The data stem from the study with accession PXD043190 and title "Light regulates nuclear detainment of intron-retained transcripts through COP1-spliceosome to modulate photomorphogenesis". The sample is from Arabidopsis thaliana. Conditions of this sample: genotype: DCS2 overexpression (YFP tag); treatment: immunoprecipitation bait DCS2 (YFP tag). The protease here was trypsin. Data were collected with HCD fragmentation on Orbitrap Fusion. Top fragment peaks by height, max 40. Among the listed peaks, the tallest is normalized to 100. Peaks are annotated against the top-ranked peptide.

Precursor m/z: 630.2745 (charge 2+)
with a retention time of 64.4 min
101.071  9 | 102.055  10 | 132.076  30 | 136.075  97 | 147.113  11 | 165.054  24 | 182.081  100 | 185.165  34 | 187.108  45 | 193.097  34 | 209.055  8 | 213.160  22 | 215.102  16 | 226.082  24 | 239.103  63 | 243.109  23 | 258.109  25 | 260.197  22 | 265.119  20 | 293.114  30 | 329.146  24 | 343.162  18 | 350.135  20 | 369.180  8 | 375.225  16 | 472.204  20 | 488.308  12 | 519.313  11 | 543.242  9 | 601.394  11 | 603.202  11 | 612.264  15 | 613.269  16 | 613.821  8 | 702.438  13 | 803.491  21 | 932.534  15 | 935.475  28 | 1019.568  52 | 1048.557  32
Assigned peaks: imm(Q) = 101.071, imm(E) = 102.055, imm(Y) = 136.075, y1 = 182.081, a2 = 187.108, b2 = 215.102, y2 = 239.103, QE internal = 258.109, YE-CO internal = 265.119, YE internal = 293.114, QEA internal = 329.146, b3 = 343.162, y3-H2O = 350.135, b4 = 472.204, b5 = 543.242, b6-H2O = 612.264
Rank 1: DVQEASVYEGY
Chance of being right: 0.99
PTMs: none
Elemental formula: C55H78N12O22
Theoretical neutral mass: 1258.5354 Da
Mass error: -0.7 ppm
Intensity explained: 52%
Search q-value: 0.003
Residues whose order the peaks leave open: D1-V2, S6-E9